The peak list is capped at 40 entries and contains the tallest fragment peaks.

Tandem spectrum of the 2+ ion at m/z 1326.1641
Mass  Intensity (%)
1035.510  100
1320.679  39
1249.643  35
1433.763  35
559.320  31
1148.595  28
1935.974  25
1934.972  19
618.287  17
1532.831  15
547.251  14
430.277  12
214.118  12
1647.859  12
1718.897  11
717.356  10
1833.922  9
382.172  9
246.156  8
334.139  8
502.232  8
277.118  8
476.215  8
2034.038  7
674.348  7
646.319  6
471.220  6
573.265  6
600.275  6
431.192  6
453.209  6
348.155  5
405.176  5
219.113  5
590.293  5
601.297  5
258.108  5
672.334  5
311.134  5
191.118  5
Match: AAAFEGAVTDADVLATLPTYDEAIAR (99%)
Mods: none
Chemical formula: C117H183N29O41
Explained intensity: 88%
Protein match: Large ribosomal subunit protein uL10 (rplJ, B6ENR5)
Protein positions: 110-135
Measured neutral mass: 2650.314 Da
Stretches of unproven order: F4-G6, P18-Y20, A23-I24, A25-R26
Peak identities: int(AF-CO) at 191.12, b3+ at 214.12, int(AF) at 219.11, y2+ at 246.16, int(EGA) at 258.11, int(FE) at 277.12, int(FEG) at 334.14, int(AFE) at 348.16, int(AFEG) at 405.18, y4+ at 430.28, b6+ at 547.25, y5+ at 559.32, a7+ at 590.29, b7-H2O+ at 600.28, b7+ at 618.29, y6+ at 674.35, b8+ at 717.36, y9+ at 1035.51, y10+ at 1148.60, y11+ at 1249.64, y12+ at 1320.68, y13+ at 1433.76, y14+ at 1532.83, y15+ at 1647.86, y16+ at 1718.90, y17+ at 1833.92, y18+ at 1934.97, y18+ 13C at 1935.97, y19+ at 2034.04

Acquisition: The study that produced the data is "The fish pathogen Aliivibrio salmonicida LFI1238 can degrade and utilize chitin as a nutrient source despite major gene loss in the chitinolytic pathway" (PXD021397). Taxon: Aliivibrio salmonicida LFI1238. Experimental condition: strain: LFI1238; medium: minimal medium with 1% beta-chitin as sole carbon source; time: mid-exponential phase. Cleaved with trypsin. Mass spectrometer Q Exactive, fragmentation HCD.